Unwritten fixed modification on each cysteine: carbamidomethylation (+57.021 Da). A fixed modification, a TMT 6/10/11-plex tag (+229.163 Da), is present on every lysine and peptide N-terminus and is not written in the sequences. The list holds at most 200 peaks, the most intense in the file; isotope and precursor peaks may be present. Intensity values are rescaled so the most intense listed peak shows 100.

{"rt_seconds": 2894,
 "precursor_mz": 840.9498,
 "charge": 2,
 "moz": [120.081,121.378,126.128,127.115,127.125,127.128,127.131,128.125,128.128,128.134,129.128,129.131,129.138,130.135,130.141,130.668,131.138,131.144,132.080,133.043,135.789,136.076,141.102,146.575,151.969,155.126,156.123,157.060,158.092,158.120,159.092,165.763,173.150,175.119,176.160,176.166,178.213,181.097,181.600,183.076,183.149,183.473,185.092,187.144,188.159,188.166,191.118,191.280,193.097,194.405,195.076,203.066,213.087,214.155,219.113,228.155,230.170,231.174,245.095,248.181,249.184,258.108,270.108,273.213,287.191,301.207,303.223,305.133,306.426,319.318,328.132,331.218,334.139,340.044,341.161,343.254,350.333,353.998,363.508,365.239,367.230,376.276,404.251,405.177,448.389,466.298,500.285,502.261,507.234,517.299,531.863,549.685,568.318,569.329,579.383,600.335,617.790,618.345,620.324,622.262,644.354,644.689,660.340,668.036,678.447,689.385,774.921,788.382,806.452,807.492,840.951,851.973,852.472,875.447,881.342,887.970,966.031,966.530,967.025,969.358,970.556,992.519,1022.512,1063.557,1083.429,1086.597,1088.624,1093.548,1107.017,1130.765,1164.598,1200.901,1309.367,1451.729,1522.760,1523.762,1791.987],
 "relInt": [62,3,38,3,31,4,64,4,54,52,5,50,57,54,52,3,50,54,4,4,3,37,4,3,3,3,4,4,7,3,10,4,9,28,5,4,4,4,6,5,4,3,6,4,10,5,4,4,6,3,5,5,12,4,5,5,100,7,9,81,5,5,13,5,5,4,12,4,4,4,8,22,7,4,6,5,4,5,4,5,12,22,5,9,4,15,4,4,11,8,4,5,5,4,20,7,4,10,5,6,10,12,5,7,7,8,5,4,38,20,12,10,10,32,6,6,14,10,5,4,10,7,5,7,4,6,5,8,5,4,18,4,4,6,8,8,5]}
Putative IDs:
1. TWTAADFAAQITR | 0.99
Mods: only the fixed ones
Molecular formula: C73[13C]4H118N19[15N]O22
Mass error: +1.0 ppm
Matched intensity: 58%
Backbone bonds with an ion: 9 of 12
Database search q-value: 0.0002
Observed mass: 1679.885 Da
Peak assignments:
230.170  tag ion
127.131  tag reporter
120.081  imm F
129.138  tag reporter
131.144  tag reporter
130.135  tag reporter
128.128  tag reporter
128.134  tag reporter
130.141  tag reporter
131.138  tag reporter
129.131  tag reporter
126.128  tag reporter
806.452  y7
875.447  b6
127.125  tag reporter
175.119  y1
331.218  b1
1164.598  b9
840.951  precursor++
303.223  a1
618.345  b3
159.092  imm W
405.177  internal AADF
689.385  b4
517.299  b2
1093.548  b8
231.174  tag ion iso1
600.335  b3-H2O
158.092  y1-NH3
334.139  internal ADF
992.519  y9
1063.557  y10
1022.512  b7
258.108  internal AAD
129.128  tag reporter
128.125  tag reporter
127.128  tag reporter
500.285  y4-NH3

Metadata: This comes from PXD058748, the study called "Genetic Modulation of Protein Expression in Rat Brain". Organism: Rattus norvegicus. The sample: material: whole brain. The sample was digested using trypsin. The peptide ions were fragmented by HCD; the mass spectrometer was Orbitrap Fusion.